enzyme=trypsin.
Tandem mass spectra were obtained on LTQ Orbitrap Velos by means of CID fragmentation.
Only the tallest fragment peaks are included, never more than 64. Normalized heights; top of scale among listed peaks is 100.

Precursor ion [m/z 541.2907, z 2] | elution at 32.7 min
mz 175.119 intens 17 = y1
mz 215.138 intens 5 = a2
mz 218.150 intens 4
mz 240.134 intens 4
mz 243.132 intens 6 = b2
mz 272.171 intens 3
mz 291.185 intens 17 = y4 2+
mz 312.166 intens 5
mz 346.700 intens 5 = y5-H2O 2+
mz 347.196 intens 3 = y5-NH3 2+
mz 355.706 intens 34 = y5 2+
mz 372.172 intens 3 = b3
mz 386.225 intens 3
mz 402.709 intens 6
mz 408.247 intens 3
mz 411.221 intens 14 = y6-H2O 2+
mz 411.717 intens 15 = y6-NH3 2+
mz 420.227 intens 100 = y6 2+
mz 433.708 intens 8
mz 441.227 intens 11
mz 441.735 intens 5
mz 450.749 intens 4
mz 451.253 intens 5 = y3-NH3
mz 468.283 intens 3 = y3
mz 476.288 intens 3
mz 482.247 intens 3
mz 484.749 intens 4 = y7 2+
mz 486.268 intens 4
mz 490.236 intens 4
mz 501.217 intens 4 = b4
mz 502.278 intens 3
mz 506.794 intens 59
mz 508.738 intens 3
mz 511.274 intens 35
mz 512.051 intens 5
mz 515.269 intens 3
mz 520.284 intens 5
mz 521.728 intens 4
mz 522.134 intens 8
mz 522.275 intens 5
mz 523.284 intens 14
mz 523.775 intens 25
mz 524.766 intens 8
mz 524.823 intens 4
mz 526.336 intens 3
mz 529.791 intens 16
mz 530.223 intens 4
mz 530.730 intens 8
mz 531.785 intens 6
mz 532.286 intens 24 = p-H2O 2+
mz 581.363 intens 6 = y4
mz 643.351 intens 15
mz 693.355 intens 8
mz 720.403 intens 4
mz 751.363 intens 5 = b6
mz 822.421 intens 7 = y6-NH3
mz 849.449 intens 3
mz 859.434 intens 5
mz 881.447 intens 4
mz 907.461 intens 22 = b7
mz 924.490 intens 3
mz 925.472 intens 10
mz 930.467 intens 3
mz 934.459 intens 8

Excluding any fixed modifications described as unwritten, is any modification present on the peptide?
None to report.

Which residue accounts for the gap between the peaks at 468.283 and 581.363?
A residue mass of 113.084, that of leucine or isoleucine (L/I), matches the observed gap of 113.080.

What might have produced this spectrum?
* LEEELHRR | confident, 99%

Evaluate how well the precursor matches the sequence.
Using the theoretical m/z of 541.2911, one obtains an error of -0.7 ppm.

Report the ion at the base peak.
The peak at m/z 420.227 is the ion y6 2+, which here means the last 6 residues (EELHRR), charge 2+.

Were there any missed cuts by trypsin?
Yes, 1; the enzyme did not cut after R7.